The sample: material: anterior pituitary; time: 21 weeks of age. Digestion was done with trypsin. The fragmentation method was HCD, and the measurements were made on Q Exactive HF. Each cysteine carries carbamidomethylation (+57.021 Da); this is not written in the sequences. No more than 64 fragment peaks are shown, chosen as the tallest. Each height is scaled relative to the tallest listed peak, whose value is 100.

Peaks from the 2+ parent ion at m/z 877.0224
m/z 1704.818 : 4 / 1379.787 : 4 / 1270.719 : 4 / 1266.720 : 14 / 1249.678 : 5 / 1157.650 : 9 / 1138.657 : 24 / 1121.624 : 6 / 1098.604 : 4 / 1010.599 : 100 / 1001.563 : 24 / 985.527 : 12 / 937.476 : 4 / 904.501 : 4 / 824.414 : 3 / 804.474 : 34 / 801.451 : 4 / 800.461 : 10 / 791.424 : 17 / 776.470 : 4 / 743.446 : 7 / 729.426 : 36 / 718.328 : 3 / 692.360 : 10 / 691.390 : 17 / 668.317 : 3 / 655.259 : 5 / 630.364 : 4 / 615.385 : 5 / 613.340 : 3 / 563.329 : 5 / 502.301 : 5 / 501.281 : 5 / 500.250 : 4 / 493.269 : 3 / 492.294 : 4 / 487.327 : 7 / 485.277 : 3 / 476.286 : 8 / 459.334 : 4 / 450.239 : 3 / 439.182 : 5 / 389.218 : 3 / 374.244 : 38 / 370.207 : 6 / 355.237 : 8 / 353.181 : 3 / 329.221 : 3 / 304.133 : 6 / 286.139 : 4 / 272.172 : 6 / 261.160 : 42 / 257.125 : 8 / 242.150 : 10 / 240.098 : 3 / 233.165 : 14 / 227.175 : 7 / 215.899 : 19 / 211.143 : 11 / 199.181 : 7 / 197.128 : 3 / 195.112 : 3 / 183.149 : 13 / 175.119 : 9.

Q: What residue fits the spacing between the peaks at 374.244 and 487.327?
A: Spacing 113.083 -> leucine or isoleucine (L/I), residue mass 113.084.

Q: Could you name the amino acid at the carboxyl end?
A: R = arginine.

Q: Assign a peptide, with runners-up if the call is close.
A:
1. LFLLQQPLAPSGLSLR - 0.99

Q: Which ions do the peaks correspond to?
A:
| m/z | ion |
|---|---|
| 175.119 | y1 |
| 729.426 | y7 |
| 800.461 | y8 |
| 1010.599 | y10 |
| 1138.657 | y11 |
| 1266.720 | y12 |
| 261.160 | b2 |
| 374.244 | b3 |
| 487.327 | b4 |
| 615.385 | b5 |
| 743.446 | b6 |
| 1121.624 | y11-NH3 |
| 1249.678 | y12-NH3 |
| 233.165 | a2 |
| 459.334 | a4 |
| 183.149 | int. PL-CO |
| 211.143 | int. PL |
| 242.150 | int. LQ |
| 257.125 | int. QQ |
| 370.207 | int. LQQ |
| 502.301 | int. FLLQ |
Looks chimeric with: LIQHAQIPPEDSEIITNMAHLGVPIVTDSTLR, 4+, precursor 877.97. Ions: b2 227.175, b3 355.237, y4 476.286, b4 492.294, b5 563.329, b6 691.390, y6 692.360, y7 791.424, b7 804.474, y9 1001.563, y11 1157.650